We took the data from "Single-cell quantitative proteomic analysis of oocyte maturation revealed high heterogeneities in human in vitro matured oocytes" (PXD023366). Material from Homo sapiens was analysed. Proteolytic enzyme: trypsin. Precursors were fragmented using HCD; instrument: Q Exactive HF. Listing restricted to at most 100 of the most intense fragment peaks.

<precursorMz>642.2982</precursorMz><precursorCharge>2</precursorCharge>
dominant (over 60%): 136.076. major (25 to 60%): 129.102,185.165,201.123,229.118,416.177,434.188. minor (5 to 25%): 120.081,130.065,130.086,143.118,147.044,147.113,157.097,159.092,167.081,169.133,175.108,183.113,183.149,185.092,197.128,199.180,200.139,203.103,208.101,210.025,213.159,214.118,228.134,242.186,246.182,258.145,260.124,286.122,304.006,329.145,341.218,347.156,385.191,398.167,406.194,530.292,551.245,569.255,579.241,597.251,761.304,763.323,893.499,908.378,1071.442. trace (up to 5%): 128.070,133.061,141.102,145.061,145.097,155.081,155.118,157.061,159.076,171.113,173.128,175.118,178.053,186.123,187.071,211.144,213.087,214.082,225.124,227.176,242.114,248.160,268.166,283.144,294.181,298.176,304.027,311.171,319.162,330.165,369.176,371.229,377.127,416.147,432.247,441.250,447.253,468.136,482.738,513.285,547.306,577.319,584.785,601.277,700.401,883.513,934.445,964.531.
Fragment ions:
* 147.113 = y1 +K
* 294.181 = y2 +F
* 441.250 = y3 +F
* 601.277 = y4 +C(+57.02)
* 761.304 = y5 +C(+57.02)
* 908.378 = y6 +F
* 1071.442 = y7 +Y
* 213.159 = b2 +LV
* 129.102 = y1-H2O
* 130.086 = y1-NH3
* 185.165 = a2
* 468.136 = internal FC(+57.02)C(+57.02)
* 120.081 = immonium F
* 136.076 = immonium Y
Rank 1: LVYFC(+57.02)C(+57.02)FFK - high
Modifications: carbamidomethylation on C5 and carbamidomethylation on C6
Chemical formula: C63H86N12O13S2
Precursor mass error: -4.7 ppm
Bonds covered: 7 of 8
From protein: NACHT, LRR and PYD domains-containing protein 4 (NLRP4, Q96MN2)
Neutral mass: 1282.582 Da